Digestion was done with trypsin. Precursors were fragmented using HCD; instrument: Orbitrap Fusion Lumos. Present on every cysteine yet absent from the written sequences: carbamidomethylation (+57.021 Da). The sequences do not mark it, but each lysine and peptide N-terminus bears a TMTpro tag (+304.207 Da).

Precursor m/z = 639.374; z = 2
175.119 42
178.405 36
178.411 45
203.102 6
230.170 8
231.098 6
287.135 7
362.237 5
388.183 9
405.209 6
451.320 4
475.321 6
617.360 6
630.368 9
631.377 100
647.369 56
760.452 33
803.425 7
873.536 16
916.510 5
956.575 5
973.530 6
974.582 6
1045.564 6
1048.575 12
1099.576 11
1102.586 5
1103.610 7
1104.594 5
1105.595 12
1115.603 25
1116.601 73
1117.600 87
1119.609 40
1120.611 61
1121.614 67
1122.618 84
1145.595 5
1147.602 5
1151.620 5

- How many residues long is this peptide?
  Residues: 9.

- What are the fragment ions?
  175.119 y1+
287.135 y2-NH3+
362.237 b1+
388.183 y3-NH3+
405.209 y3+
475.321 b2+
630.368 prec-H2O++
631.377 y5+
647.369 b4+
760.452 b5+
803.425 y7+
873.536 b6+
916.510 y8+
956.575 b7-H2O+
974.582 b7+

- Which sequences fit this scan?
  #1 GLGDLLTER | very strong

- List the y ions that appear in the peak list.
  y1, y3, y5, y7 and y8.

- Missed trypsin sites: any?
  Missed sites: 0.

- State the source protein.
  E3 ubiquitin-protein ligase BRE1A (RNF20, Q5VTR2), residues 116 to 124.

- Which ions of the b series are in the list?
  b1, b2, b4, b5, b6 and b7.